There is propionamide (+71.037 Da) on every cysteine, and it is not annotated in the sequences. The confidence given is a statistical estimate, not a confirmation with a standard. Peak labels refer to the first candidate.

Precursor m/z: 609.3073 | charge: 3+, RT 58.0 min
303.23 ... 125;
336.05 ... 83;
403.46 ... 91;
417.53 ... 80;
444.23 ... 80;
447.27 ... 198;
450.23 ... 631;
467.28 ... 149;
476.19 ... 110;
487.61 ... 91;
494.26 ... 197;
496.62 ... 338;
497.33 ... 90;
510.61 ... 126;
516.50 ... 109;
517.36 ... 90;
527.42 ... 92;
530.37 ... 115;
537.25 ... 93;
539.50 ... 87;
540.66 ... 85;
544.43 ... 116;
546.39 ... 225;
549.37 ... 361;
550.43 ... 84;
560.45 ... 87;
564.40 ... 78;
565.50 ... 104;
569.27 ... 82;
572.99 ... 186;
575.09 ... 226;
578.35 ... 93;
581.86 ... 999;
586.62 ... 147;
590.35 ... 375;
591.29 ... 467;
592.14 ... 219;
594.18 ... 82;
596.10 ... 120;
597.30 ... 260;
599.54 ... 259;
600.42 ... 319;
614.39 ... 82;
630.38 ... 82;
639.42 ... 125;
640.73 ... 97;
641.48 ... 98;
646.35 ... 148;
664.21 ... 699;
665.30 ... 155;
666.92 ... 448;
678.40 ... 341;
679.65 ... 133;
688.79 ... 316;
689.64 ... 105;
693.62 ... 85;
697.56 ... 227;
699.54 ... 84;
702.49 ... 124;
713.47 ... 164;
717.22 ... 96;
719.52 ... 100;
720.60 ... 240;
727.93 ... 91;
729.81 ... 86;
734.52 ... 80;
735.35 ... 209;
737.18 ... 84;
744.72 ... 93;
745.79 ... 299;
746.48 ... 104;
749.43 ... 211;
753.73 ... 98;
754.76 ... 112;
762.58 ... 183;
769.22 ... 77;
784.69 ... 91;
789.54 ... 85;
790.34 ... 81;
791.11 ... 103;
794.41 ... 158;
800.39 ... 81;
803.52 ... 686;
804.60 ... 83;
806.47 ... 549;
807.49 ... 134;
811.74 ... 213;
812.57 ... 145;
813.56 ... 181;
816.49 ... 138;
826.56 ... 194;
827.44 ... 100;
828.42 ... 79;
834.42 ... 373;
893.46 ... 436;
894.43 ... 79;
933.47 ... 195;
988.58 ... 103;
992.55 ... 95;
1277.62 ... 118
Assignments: 303.23 -> y2 +QR, 450.23 -> y3 +F, 549.37 -> y4 +V, 678.40 -> y5 +E, 749.43 -> y6 +A, 806.47 -> y7 +G, 893.46 -> y8 +S, 992.55 -> y9 +V, 496.62 -> y9^2, 546.39 -> y10^2 +V, 581.86 -> y11^2 +A, 666.92 -> y13^2 +GI, 702.49 -> y14^2 +A, 803.52 -> y16^2 +DS, 336.05 -> b3 +GYD, 494.26 -> b5 +SA, 664.21 -> b7 +GI, 735.35 -> b8 +A, 834.42 -> b9 +V, 933.47 -> b10 +V, 467.28 -> b10^2, 539.50 -> b12^2 +SG, 575.09 -> b13^2 +A, 1277.62 -> b14 +E, 639.42 -> b14^2, 688.79 -> b15^2 +V, 762.58 -> b16^2 +F, 826.56 -> b17^2 +Q, 476.19 -> b5-H2O, 646.35 -> b7-H2O, 550.43 -> y4 iso1, 665.30 -> b7 iso1, 807.49 -> y7 iso1, 894.43 -> y8 iso1
Proposed sequence: GYDSAGIAVVSGAEVFQR (prob. 0.99)
Modified residues: none; Theoretical neutral mass: 1824.9006 Da; Explained intensity: 52%; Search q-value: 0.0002; Neutral mass: 1824.900 Da

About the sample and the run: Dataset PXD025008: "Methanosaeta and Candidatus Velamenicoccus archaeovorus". The digest was prepared with trypsin. Acquisition details: instrument LTQ Orbitrap Velos, fragmentation CID. The fragment scans are low resolution (about ±0.5 m/z).